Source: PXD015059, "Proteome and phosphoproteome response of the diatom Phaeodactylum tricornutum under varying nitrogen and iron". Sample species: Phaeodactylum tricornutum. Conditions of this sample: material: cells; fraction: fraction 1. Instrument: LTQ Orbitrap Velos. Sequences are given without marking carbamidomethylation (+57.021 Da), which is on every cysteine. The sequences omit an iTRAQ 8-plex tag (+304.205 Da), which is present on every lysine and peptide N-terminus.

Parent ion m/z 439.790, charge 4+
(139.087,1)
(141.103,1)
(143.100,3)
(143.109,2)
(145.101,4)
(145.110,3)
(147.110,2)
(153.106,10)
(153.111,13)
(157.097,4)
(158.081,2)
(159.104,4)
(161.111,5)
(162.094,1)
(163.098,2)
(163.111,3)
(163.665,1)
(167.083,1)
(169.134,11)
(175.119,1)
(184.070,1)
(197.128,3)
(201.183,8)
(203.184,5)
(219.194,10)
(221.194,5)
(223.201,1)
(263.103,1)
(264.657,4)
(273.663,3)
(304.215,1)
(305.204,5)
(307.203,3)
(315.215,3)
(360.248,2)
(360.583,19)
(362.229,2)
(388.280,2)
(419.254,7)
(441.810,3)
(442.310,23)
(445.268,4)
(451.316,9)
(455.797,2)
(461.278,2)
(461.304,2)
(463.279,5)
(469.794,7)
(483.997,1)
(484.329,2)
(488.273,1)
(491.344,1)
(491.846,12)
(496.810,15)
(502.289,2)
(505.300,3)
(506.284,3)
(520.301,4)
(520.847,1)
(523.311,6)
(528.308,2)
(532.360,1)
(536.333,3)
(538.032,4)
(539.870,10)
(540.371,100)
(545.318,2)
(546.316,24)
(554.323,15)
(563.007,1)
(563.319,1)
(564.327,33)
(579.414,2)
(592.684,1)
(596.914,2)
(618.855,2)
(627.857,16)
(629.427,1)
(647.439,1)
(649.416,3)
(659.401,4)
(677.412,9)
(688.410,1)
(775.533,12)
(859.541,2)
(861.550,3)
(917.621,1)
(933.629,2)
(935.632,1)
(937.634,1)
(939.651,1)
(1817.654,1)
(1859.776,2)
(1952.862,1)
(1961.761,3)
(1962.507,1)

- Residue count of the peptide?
  8 residues in total.

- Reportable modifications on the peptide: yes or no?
  No modification to report.

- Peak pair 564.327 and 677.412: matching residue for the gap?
  Observed 113.085, residue mass 113.084, matched to leucine or isoleucine (L/I).

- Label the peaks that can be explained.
  451.32 (y1 +K), 442.31 (y2++ +K), 491.85 (y3++ +V), 540.37 (y4++ +P), 360.58 (y4+++), 596.91 (y5++ +I), 647.44 (y6++ +T), 362.23 (b1 +G), 463.28 (b2 +T), 564.33 (b3 +T), 677.41 (b4 +I), 445.27 (b2-H2O), 546.32 (b3-H2O), 659.40 (b4-H2O), 536.33 (a3), 649.42 (a4), 169.13 (int. PV-CO), 197.13 (int. PV), 629.43 (int. PVK)

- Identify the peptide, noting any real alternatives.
  1. GTTIPVKK (very high, 99%)

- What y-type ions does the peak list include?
  y1, y2, y3, y4, y5 and y6.

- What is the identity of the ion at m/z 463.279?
  m/z 463.279 is identified as b2, representing the first 2 residues (GT), charge 1+.

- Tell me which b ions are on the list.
  b1, b2, b3 and b4.